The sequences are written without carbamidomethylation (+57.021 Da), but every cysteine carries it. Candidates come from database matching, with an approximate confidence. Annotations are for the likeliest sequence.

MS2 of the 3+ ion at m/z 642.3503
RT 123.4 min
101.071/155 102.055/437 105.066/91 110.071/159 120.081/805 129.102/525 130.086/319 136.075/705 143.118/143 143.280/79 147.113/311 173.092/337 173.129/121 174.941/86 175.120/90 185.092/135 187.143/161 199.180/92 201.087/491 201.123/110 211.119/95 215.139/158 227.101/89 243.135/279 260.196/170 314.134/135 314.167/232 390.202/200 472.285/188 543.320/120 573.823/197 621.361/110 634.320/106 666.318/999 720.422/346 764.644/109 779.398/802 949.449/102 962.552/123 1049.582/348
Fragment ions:
147.113,y1+ +K
260.196,y2+ +L
621.361,y5+ +DFV
720.422,y6+ +V
962.552,y8+ +EI
1049.582,y9+ +S
573.823,y10++ +P
666.318,b6+
779.398,b7+ +L
390.202,b7++
129.102,y1-H2O+
130.086,y1-NH3+
211.119,b2-NH3+
185.092,internal PS
215.139,internal EI-CO
227.101,internal PE
243.135,internal EI
314.134,internal PSE
102.055,imm E
120.081,imm F
Peptide candidates:
- ARPPEDLPSEIVDFVLK (confidence 99%)
Calculated mass: 1924.0306 Da; Error: -0.8 ppm; Bonds covered: 8 of 16; Organism: Mus musculus; Measured neutral mass: 1924.029 Da; Order taken from the database: A1-D6, E10-I11, D13-V15

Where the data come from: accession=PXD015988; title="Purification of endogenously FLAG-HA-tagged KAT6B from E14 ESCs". Sample origin: Mus musculus. Sample conditions: strain: E14 embryonic stem cells; material: nuclear extract; genotype: endogenous N-terminal FLAG-HA-tagged Kat6b; treatment: FLAG affinity purification, bait KAT6B; extract: anti-FLAG pull-down eluate, in-gel trypsin digest. Enzyme used for proteolysis: trypsin. The instrument was Orbitrap Fusion Lumos, and the fragmentation method was HCD.